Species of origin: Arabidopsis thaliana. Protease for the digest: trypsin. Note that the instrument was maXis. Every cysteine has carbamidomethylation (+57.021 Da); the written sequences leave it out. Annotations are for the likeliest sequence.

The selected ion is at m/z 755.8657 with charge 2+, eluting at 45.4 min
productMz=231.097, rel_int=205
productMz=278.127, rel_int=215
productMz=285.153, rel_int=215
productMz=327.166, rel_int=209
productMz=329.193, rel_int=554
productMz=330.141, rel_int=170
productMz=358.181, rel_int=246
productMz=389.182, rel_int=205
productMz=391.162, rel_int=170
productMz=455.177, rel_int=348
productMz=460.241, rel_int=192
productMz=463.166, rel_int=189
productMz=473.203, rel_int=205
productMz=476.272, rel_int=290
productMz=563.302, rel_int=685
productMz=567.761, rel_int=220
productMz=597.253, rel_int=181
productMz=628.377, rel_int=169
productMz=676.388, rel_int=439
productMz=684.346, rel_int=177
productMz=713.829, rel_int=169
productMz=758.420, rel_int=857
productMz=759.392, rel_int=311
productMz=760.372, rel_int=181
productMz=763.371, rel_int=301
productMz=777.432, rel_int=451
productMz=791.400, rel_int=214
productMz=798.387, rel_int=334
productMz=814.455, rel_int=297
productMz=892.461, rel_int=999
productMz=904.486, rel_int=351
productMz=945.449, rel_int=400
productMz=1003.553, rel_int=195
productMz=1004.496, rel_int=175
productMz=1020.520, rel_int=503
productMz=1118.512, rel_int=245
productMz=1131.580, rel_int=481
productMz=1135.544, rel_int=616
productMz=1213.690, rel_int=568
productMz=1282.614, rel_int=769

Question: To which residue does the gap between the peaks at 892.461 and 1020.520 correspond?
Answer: The residue mass of glutamine (Q) is 128.059, which matches the gap of 128.059.

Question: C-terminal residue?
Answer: K (lysine).

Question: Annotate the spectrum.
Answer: y4 (476.272), y5 +S (563.302), y6 +I (676.388), y7 +T (777.432), y8 +D (892.461), y9 +Q (1020.520), y10 +D (1135.544), y11 +F (1282.614), y10-NH3 (1118.512), b4-H2O (473.203), int FDQ (391.162)

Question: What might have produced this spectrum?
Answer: EVFDQDTISSLEK
Probability: 99%